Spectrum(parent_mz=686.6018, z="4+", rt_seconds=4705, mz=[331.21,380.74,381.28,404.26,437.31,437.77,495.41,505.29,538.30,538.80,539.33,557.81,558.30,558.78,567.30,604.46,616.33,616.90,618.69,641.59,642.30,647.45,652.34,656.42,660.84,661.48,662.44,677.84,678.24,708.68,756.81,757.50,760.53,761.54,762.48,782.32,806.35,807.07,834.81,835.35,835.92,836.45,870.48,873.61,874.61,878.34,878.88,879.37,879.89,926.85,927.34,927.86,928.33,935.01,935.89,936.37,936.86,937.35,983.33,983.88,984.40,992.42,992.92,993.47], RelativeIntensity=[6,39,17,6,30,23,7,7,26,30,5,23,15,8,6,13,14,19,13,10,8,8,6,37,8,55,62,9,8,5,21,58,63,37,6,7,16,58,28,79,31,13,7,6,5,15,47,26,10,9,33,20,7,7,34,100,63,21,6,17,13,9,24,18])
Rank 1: [TMTpro]-VTVGVLDSGVDDTHPDIAPNFDR
Confidence in the match: 99%
Molecular formula: C113[13C]7H188N30[15N]2O41
Monoisotopic mass: 2742.3785 Da
Mass error: -0.2 ppm
Intensity explained: 41%
Bond coverage: 11 of 22
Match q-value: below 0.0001
From protein: Secreted subtilisin-like protease (KY5_1732, A0A291Q4P7)
Residues: 185-207
Observed mass: 2742.378 Da
Residues the ladder does not order: D11-N20, F21-R23
Assignments: 936.37: y17 2+; 835.35: y15 2+; 760.53: b5; 662.44: y18 3+; 661.48: b4; 878.88: y16 2+; 761.54: b5 iso1; 437.31: y3; 538.30: y14 3+ or b8 2+; 992.92: y18 2+; 756.81: y13 2+; 806.35: y14 2+; 604.46: b3; 505.29: b2; 404.26: b1; 873.61: b6

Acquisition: Sampled organism(s): Streptomyces formicae. Protease for the digest: trypsin. The mass spectrometer used was Orbitrap Eclipse, with CID as the fragmentation method. The fragment scans are low resolution (about ±0.5 m/z).